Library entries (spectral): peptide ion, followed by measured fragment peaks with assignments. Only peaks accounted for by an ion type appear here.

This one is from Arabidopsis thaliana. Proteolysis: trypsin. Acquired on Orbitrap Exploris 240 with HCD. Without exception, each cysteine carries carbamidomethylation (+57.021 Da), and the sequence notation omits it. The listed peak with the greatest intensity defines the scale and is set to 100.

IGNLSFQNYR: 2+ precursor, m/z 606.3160
<pre>
[112.088,4%] = imm(R-NH3)
[120.081,27%] = imm(F)
[136.076,21%] = imm(Y)
[143.119,7%] = a2
[157.111,7%] = y1-H2O
[158.093,10%] = y1-NH3
[171.113,22%] = b2
[175.120,64%] = y1
[257.162,4%] = a3
[285.157,49%] = b3
[315.168,9%] = int. NLS
[338.185,5%] = y2
[435.201,4%] = y3-NH3
[452.227,10%] = y3
[580.285,17%] = y4
[727.355,42%] = y5
[814.388,100%] = y6
[927.471,24%] = y7
[1041.517,13%] = y8
[1081.512,12%] = y9-NH3
[1098.534,41%] = y9
</pre>
How sure: 99%

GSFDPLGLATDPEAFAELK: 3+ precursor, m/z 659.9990
<pre>
[117.066,12%] = a2
[120.081,100%] = imm(F)
[129.103,12%] = y1-H2O
[130.087,9%] = y1-NH3
[145.062,11%] = b2
[147.113,17%] = y1
[260.198,16%] = y2
[268.167,19%] = int. PLG
[274.120,14%] = b3-H2O
[298.141,7%] = int. PEA
[381.251,8%] = int. PLGL
[389.241,6%] = y3
[407.157,11%] = b4
[452.744,47%] = y8++
[460.279,14%] = y4
[607.350,16%] = y5
[617.296,10%] = b6
[645.294,9%] = int. PEAFAE
[674.315,12%] = b7
[678.385,24%] = y6
[769.397,7%] = b8-H2O
[786.429,6%] = y15++
[787.402,21%] = b8
[807.427,13%] = y7
[858.438,9%] = b9
[904.483,62%] = y8
[1019.505,14%] = y9
[1120.556,12%] = y10
[1191.604,6%] = y11
</pre>
How sure: 99%